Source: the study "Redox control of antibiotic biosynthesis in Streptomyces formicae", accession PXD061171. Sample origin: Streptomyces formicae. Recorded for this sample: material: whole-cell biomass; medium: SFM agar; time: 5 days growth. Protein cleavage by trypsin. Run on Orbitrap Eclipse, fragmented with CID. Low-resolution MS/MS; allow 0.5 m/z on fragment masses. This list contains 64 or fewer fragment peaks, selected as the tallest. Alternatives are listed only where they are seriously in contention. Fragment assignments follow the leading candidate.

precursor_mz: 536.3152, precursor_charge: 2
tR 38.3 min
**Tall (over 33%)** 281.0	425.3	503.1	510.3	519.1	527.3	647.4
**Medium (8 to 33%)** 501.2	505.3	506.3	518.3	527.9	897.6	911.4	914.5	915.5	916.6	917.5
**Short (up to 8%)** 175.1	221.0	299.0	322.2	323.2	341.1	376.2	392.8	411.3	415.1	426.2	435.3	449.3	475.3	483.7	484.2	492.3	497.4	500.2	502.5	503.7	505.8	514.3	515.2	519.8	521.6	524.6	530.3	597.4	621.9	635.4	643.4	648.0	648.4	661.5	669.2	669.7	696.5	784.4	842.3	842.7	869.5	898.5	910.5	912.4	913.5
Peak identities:
| m/z | ion |
|---|---|
| 175.1 | y1 |
| 425.3 | y3 |
| 597.4 | y5 |
| 696.5 | y6 |
| 376.2 | b1 |
| 475.3 | b2 |
| 647.4 | b4 |
| 784.4 | b5 |
| 897.6 | b6 |
| 514.3 | b3-H2O |
| 527.3 | parent-H2O^2 |
| 426.2 | y3 isotope |
| 898.5 | b6 isotope |
First choice: [TMTpro]-AVGDHLR
Reliability: 0.85
Mods: a TMTpro tag on the N-terminus | Elemental formula: C40[13C]7H79N13[15N]2O13 | Monoisotopic mass: 1070.6157 Da | Matched intensity: 34% | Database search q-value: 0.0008 | Protein match: Acyltransferase (KY5_1945c, A0A291Q649) | Taxon: Streptomyces formicae